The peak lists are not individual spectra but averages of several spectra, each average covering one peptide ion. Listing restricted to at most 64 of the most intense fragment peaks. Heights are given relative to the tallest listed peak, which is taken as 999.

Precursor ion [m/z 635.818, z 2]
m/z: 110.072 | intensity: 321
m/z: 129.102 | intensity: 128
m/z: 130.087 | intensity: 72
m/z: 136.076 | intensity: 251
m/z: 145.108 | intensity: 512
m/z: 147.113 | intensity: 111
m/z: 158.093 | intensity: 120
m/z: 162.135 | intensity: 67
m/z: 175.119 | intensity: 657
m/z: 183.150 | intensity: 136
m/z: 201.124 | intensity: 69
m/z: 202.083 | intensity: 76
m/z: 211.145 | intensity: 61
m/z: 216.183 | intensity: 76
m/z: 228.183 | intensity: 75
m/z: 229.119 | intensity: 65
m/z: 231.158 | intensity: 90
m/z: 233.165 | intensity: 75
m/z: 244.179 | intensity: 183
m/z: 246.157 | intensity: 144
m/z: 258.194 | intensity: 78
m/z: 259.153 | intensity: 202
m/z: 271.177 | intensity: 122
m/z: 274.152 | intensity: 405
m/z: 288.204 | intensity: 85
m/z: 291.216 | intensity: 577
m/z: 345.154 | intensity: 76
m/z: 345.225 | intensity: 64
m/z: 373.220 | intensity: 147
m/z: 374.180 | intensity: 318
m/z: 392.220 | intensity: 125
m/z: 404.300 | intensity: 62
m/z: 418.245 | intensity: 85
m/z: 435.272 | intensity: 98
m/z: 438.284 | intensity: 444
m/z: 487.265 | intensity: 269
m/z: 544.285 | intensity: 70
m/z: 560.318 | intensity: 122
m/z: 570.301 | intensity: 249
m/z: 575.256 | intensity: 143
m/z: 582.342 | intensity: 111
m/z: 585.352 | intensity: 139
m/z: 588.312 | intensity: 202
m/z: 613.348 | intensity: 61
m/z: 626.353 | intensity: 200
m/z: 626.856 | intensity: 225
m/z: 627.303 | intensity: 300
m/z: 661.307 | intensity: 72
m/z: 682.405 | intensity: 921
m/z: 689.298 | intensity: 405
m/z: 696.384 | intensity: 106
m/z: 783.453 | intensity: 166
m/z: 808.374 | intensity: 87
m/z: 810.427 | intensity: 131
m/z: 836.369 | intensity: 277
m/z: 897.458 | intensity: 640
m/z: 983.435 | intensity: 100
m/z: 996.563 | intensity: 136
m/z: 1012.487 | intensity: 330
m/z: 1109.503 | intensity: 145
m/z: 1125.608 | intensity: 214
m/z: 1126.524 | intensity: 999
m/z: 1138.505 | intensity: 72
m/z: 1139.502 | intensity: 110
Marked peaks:
175.119	y1 +R
288.204	y2 +L
435.272	y3 +F
582.342	y4 +F
696.384	y5 +N
810.427	y6 +N
897.458	y7 +S
1012.487	y8 +D
259.153	b1 +[iTRAQ4plex]-N
374.180	b2 +D
575.256	b4 +SN
689.298	b5 +N
836.369	b6 +F
983.435	b7 +F
158.093	y1-NH3
271.177	y2-NH3
418.245	y3-NH3
231.158	a1
661.307	a5
808.374	a6
627.303	precursor-NH3²⁺
145.108	tag ion
What it could be: {"[iTRAQ4plex]-NDSNNFFLR": "very high"}
Elemental formula: C53[13C]3H83N16[15N]O17; Monoisotopic mass: 1269.6224 Da; Matched intensity: 38%; Cleavages seen: 8 of 8; Order not shown by the fragments: none

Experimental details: Taxon: Plasmodium falciparum. Precursors were fragmented using HCD.